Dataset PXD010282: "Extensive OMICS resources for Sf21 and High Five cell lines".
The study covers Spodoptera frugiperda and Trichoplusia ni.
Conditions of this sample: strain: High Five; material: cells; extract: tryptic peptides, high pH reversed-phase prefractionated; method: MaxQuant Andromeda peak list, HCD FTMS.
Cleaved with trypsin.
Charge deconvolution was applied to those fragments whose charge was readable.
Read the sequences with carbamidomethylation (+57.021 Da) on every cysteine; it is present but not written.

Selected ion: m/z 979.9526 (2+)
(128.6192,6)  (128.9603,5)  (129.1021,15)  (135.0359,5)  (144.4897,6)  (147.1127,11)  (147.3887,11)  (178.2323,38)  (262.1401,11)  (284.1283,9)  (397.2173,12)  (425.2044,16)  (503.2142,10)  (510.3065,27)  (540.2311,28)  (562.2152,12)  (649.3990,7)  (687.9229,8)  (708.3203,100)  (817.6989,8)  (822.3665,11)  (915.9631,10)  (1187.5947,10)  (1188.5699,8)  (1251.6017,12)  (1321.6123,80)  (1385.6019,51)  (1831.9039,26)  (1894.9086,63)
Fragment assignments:
y1 +K: 147.1127
y2 +D: 262.1401
y3 +Y: 425.2044
y4 +D: 540.2311
y6 +PA: 708.3203
y7 +N: 822.3665
y12: 1385.6019
b11: 1251.6017
y1-H2O: 129.1021
y12-CH4SO: 1321.6123
b4-CH4SO: 397.2173
b5-CH4SO: 510.3065
b11-CH4SO: 1187.5947
internal PADYD: 562.2152
Leading candidate: KQGM[Oxidation]LPM[Oxidation]TFANPADYDK, 90%
Formula: C85H131N21O28S2
Precursor error: -0.4 ppm
Cleavages seen: 7 of 16
Residues whose order the peaks leave open: K1-L5, P6-A10, P12-A13